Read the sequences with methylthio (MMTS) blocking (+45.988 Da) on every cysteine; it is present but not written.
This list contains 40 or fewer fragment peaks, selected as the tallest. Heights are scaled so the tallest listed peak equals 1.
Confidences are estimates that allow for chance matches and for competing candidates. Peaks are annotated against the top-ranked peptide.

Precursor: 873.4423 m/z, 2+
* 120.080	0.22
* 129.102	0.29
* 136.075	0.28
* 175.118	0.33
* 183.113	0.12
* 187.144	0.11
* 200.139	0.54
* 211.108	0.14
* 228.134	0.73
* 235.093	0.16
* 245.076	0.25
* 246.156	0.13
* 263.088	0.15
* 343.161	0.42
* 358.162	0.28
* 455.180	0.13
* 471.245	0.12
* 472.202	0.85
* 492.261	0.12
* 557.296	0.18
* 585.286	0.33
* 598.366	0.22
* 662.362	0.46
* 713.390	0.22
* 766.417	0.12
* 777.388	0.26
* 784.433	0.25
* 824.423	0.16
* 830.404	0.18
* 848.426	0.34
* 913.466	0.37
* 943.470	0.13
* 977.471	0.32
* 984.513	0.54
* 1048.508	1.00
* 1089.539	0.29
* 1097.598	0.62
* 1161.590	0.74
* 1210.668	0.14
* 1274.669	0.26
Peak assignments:
- y1, 175.118
- y2, 246.156
- y4, 492.261
- y6, 662.362
- y7, 777.388
- y8, 848.426
- y9, 977.471
- y10, 1048.508
- y11, 1161.590
- y12, 1274.669
- b2, 228.134
- b3, 343.161
- b4, 472.202
- b5, 585.286
- y6-CH4SO, 598.366
- y7-CH4SO, 713.390
- y8-CH4SO, 784.433
- y9-CH4SO, 913.466
- y10-CH4SO, 984.513
- y11-CH4SO, 1097.598
- y12-CH4SO, 1210.668
- b2-NH3, 211.108
- b4-NH3, 455.180
- a2, 200.139
- int. DE, 245.076
- int. LDE, 358.162
- int. LDEI, 471.245
Leading candidate: NLDEIIAEADGIM[+15.9949]VAR
How sure: 99%
Mods: oxidation on M13
Calculated mass: 1744.8666 Da
Precursor mass error: +2.0 ppm
Intensity explained: 81%
Backbone bonds with an ion: 12 of 15
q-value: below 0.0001
Organism: Diaphorina citri
Stretches of unproven order: N1-L2, G11-I12, M13-V14

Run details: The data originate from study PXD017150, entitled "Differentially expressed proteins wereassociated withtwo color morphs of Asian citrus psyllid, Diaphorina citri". Derived from Diaphorina citri. The proteins had been digested by trypsin. Instrument: Q Exactive.